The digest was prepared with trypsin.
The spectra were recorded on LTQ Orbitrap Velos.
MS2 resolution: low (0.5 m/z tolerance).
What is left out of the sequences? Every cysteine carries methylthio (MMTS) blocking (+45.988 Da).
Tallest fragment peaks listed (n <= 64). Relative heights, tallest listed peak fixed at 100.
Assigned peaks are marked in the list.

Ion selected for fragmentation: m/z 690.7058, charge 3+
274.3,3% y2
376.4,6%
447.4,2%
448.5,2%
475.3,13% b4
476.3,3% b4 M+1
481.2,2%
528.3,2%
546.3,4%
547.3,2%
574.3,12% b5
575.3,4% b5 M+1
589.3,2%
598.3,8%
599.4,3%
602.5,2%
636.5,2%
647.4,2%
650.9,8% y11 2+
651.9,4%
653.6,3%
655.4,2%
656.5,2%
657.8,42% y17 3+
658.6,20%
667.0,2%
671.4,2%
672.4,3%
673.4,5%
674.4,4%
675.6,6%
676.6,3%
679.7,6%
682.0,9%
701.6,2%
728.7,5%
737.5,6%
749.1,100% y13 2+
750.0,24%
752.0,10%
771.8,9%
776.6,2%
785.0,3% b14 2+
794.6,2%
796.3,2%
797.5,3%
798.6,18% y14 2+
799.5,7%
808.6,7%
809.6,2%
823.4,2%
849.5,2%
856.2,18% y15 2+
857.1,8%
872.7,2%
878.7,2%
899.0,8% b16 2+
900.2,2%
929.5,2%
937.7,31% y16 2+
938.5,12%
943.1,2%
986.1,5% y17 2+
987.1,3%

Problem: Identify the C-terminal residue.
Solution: Residue: arginine (R).

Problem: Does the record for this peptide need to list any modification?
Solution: Nope.

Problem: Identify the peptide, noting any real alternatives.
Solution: {"VPYDVPVPRPYVGEVEVR": "99%"}

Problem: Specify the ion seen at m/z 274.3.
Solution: The signal at m/z 274.3 corresponds to y2, namely the last 2 residues (VR), charge 1+.

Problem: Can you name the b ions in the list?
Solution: b4, b5, b14 and b16.

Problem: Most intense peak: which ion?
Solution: m/z: 749.1 | Ion: y13 2+ | Description: the last 13 residues (PVPRPYVGEVEVR), charge 2+

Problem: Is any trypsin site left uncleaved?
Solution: It has none.